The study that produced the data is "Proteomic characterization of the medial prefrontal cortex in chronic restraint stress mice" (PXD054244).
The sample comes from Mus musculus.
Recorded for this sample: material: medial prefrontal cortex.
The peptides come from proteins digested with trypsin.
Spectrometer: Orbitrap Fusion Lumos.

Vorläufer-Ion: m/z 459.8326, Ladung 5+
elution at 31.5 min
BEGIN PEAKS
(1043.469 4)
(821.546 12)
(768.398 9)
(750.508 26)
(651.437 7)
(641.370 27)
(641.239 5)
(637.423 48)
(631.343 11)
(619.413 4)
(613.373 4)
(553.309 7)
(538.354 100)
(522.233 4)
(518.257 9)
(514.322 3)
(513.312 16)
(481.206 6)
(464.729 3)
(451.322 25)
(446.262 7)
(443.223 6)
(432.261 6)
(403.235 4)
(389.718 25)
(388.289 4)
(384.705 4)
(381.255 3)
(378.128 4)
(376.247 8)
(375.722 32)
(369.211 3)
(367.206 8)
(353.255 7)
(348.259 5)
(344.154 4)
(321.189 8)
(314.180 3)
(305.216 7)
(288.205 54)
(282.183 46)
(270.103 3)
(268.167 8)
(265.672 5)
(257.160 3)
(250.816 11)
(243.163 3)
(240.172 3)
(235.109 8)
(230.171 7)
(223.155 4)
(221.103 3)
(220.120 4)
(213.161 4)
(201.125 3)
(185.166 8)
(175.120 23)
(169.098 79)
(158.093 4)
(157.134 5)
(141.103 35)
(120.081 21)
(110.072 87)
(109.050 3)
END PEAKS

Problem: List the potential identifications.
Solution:
  [TMTpro]-AHQHLVDFDC[Carbamidomethyl]HLDDIR, 0.99

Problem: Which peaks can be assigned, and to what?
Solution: 110.072: immonium H, 120.081: immonium F, 158.093: y1-NH3, 175.120: y1, 257.160: b2++, 288.205: y2, 305.216: cleaved tag, 321.189: b3++, 348.259: a1, 369.211: b7+++, 376.247: b1, 378.128: internal DFD, 384.705: y6++, 389.718: b4++, 403.235: y3, 446.262: b5++, 481.206: internal HLDD, 513.312: b2, 518.257: y4, 522.233: y8++, 553.309: b7++, 613.373: a3, 631.343: y5, 641.370: b3, 768.398: y6, 1043.469: y8

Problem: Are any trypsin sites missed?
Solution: No missed cleavages.

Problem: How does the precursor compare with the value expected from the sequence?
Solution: The calculated value is m/z 459.8310, and the resulting error is +3.4 ppm.

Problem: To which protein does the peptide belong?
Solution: ER membrane protein complex subunit 9 (Emc9, Q9DB76), residues 168 to 183.

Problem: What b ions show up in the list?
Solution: b1, b2, b3, b4, b5 and b7.